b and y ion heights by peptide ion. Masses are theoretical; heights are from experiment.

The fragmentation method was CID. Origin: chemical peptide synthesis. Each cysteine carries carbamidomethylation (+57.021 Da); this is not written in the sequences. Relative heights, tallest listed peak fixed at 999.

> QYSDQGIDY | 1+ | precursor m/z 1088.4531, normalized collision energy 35
[
410.192 (71) y3
494.188 (214) b4
595.272 (285) y5
622.247 (250) b5
679.268 (107) b6
710.299 (178) y6
792.352 (999) b7
797.331 (357) y7
907.379 (999) b8
960.395 (71) y8
]

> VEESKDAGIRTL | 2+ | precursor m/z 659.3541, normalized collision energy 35
[
229.118 (200) b2
233.150 (10) y2
344.661 (40) b6^2
358.161 (90) b3
389.251 (270) y3
437.261 (60) y8^2
445.193 (90) b4
480.777 (250) y9^2
502.335 (80) y4
543.283 (210) b10^2
545.299 (549) y10^2
559.356 (420) y5
573.288 (100) b5
593.807 (160) b11^2
609.820 (270) y11^2
630.393 (809) y6
688.315 (310) b6
745.420 (999) y7
759.352 (130) b7
816.373 (30) b8
873.515 (220) y8
929.457 (110) b9
960.547 (370) y9
1085.559 (20) b10
1089.590 (210) y10
]

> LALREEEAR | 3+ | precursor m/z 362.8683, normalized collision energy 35
[
185.128 (90) b2
246.156 (30) y2
375.199 (10) y3
395.196 (70) y6^2
451.738 (999) y7^2
487.257 (500) y8^2
]

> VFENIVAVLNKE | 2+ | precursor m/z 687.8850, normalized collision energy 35
[
247.144 (90) b2
276.155 (150) y2
376.187 (60) b3
390.198 (350) y3
443.274 (20) y8^2
490.230 (90) b4
500.295 (20) y9^2
503.282 (949) y4
564.817 (110) y10^2
602.351 (559) y5
603.314 (659) b5
614.358 (400) b11^2
638.351 (80) y11^2
673.388 (559) y6
702.382 (340) b6
772.456 (999) y7
773.419 (649) b7
872.488 (939) b8
885.540 (180) y8
985.572 (450) b9
999.583 (230) y9
1099.615 (220) b10
1128.626 (340) y10
1227.710 (130) b11
1275.694 (30) y11
]

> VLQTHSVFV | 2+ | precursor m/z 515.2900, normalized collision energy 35
[
213.160 (70) b2
265.155 (719) y2
341.218 (20) b3
383.216 (40) b7^2
409.214 (40) y7^2
451.255 (20) y4
456.751 (440) b8^2
465.756 (40) y8^2
579.325 (40) b5
588.314 (20) y5
666.357 (30) b6
689.362 (60) y6
765.425 (999) b7
817.420 (180) y7
912.494 (450) b8
930.504 (20) y8
]